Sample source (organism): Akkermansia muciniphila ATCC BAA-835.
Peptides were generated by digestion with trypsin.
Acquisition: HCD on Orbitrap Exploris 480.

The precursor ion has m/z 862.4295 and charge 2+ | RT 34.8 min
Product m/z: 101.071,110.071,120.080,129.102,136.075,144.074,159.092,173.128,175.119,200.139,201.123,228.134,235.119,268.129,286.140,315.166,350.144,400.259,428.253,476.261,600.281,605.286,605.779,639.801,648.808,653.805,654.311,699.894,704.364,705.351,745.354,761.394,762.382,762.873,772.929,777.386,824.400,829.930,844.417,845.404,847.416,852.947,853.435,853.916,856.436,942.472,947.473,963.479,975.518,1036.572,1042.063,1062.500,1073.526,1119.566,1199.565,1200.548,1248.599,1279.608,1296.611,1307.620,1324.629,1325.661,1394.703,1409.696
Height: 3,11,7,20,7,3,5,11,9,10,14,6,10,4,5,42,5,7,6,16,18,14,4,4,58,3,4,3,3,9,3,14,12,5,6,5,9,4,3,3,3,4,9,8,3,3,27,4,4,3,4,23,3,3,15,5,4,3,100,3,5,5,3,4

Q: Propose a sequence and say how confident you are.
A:
  SLNLPHDWGVEGPFR, probability 99%

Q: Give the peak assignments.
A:
- imm(H), 110.07
- imm(F), 120.08
- imm(W), 159.09
- a2, 173.13
- y1, 175.12
- int LN-CO, 200.14
- b2, 201.12
- int LN, 228.13
- int PH, 235.12
- int GVE-H2O, 268.13
- int GVE, 286.14
- b3, 315.17
- int PHD, 350.14
- b4, 428.25
- y4, 476.26
- y10++, 600.28
- y11-H2O++, 639.80
- y11++, 648.81
- y12++, 705.35
- y7, 761.39
- b7, 777.39
- parent-NH3++, 853.92
- y8, 947.47
- y9, 1062.50
- b10, 1119.57
- y10, 1199.57
- b11, 1248.60
- y11, 1296.61
- y12, 1409.70

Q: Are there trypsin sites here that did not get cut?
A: No missed sites.

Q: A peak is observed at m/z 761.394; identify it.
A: m/z 761.394: y7, the last 7 residues (GVEGPFR), charge 1+.